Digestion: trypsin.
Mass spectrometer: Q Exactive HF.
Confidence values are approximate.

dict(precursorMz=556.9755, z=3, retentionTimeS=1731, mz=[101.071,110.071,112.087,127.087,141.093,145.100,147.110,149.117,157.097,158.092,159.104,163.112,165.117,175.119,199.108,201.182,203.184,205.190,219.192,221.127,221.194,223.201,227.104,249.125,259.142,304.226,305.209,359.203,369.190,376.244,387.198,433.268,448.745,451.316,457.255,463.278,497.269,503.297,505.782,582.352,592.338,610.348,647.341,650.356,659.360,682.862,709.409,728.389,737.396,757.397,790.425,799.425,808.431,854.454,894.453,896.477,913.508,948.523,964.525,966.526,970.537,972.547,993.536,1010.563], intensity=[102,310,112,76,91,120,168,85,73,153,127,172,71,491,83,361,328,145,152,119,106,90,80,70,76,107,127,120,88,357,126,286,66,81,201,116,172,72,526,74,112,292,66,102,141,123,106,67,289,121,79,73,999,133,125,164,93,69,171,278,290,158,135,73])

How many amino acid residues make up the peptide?
It contains 13 residues.

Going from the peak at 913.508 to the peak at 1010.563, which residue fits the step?
Gap: 97.055 | Match: proline (P) | Residue mass: 97.053

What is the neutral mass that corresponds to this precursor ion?
Evaluating 3 × (m/z − 1.00728) gives 1667.905 Da.

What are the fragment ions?
175.119	y1
359.203	y3
913.508	y8
457.255	y8^2+
1010.563	y9
505.782	y9^2+
647.341	y12^2+
376.244	b1
433.268	b2
659.360	b4
158.092	y1-NH3
728.389	y6-NH3
799.425	y7-NH3
896.477	y8-NH3
448.745	y8-NH3^2+
993.536	y9-NH3
497.269	y9-NH3^2+
112.087	R-NH3 immonium

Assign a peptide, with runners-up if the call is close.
{"[iTRAQ8plex]-AGPEPPAMVRPSR": "near certain"}

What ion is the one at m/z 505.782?
Ion y9^2+ is the peak at m/z 505.782: the last 9 residues (PPAMVRPSR), charge 2+.